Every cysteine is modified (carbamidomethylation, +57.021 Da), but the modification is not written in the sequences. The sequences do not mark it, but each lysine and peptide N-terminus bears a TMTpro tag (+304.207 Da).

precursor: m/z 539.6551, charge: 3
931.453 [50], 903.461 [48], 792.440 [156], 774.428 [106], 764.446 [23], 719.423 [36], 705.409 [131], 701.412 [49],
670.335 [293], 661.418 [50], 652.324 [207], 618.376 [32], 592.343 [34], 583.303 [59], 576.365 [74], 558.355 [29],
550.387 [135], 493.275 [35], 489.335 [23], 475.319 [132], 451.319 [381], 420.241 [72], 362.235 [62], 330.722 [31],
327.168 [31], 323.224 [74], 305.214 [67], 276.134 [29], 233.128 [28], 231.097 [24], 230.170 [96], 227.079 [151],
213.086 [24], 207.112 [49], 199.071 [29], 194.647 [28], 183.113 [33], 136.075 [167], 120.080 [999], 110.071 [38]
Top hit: GITESFQVK
Posterior probability: 0.99
Modified residues: only the fixed ones
Monoisotopic mass: 1615.9431 Da
Error: +0.3 ppm
Intensity explained: 59%
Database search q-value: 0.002
Protein match: T-complex protein 1 subunit beta (Cct2, Q5XIM9)
Location: 492-500
Protein's organism: Rattus norvegicus
Specificity: one end was not made by the enzyme
Stretches of unproven order: F6-Q7
Assigned peaks:
120.080 F immonium
213.086 int. TE-18
231.097 int. TE
276.134 int. FQ
305.214 whole tag
362.235 b1
451.319 y1
475.319 b2
550.387 y2
558.355 b3-18
576.365 b3
661.418 y3-17
705.409 b4
764.446 a5
774.428 b5-18
792.440 b5

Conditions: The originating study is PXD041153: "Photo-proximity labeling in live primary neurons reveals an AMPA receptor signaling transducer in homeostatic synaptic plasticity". The sample derives from Rattus norvegicus. Antibody-directed photo-proximity biotinylation in live neurons, streptavidin enrichment, digestion, TMT labelling and fractionation; nanoLC C18 120 min gradient on Orbitrap Exploris 480 with FAIMS (-50/-57/-64 V), positive DDA, HCD. Conditions of this sample: material: primary neurons. Proteolysis: trypsin. MS/MS acquired on Orbitrap Exploris 480. Charge deconvolution was applied to those fragments whose charge was readable.